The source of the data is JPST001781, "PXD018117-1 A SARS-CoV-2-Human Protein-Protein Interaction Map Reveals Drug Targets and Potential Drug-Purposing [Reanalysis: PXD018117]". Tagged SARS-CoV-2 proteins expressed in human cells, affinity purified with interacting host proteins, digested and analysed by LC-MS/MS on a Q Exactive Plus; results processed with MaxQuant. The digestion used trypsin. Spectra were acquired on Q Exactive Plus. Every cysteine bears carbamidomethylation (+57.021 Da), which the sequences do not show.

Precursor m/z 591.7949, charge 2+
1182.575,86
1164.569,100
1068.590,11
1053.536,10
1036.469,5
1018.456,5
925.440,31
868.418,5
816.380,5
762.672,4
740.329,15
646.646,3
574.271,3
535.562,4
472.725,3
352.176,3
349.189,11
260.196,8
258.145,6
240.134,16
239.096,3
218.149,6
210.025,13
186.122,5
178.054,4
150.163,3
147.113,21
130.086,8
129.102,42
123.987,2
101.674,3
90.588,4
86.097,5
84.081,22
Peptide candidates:
#1 EKGKFEDMAK | 99%
PTMs: none
Elemental formula: C51H83N13O17S
Theoretical neutral mass: 1181.5751 Da
Precursor error: +0.2 ppm
Explained intensity: 62%
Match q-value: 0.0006
Observed mass: 1181.575 Da
Order not shown by the fragments: F5-D7
Marked peaks:
1182.575,86 = parent
1164.569,100 = n/a
1068.590,11 = n/a
1053.536,10 = y9
1036.469,5 = b9
1018.456,5 = b9-18
925.440,31 = y8
868.418,5 = y7
816.380,5 = b7-18
762.672,4 = n/a
740.329,15 = y6
646.646,3 = n/a
574.271,3 = n/a
535.562,4 = n/a
472.725,3 = n/a
352.176,3 = n/a
349.189,11 = y3
260.196,8 = n/a
258.145,6 = b2
240.134,16 = b2-18
239.096,3 = n/a
218.149,6 = y2
210.025,13 = n/a
186.122,5 = n/a
178.054,4 = n/a
150.163,3 = n/a
147.113,21 = y1
130.086,8 = y1-17
129.102,42 = y1-18
123.987,2 = n/a
101.674,3 = n/a
90.588,4 = n/a
86.097,5 = n/a
84.081,22 = immonium K-17